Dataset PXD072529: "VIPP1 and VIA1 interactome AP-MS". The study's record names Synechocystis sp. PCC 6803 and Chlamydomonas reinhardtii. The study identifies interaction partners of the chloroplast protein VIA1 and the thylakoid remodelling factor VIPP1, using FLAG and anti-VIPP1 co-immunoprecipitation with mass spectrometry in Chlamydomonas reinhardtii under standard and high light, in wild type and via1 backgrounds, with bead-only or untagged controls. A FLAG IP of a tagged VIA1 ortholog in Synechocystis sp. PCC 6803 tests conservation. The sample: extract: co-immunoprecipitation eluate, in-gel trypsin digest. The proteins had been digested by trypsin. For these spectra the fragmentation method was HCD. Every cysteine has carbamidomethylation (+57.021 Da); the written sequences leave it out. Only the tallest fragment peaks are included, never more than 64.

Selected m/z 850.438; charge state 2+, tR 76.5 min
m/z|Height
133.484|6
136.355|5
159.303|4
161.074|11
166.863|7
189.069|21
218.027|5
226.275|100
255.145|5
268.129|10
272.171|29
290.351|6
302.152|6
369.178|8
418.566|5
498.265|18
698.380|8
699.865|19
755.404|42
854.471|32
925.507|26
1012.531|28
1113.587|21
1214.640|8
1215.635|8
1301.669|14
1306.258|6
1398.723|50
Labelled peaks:
- 272.171: y2 +PR
- 498.265: y4 +PE
- 698.380: y6 +SL
- 755.404: y7 +G
- 854.471: y8 +V
- 925.507: y9 +A
- 1012.531: y10 +S
- 1113.587: y11 +T
- 1214.640: y12 +T
- 1301.669: y13 +S
- 1398.723: y14 +P
- 699.865: y14 2+
- 189.069: b2 +GM
- 302.152: b3 +L
- 255.145: y2-NH3
- 161.074: a2
- 1215.635: y12 isotope
Peptide: GMLPSTTSAVGSLPEPR
Confidence: confident
Alternative assignments: none
Bond coverage: 12 of 16
Order not shown by the fragments: G1-M2, S12-L13, P14-E15, P16-R17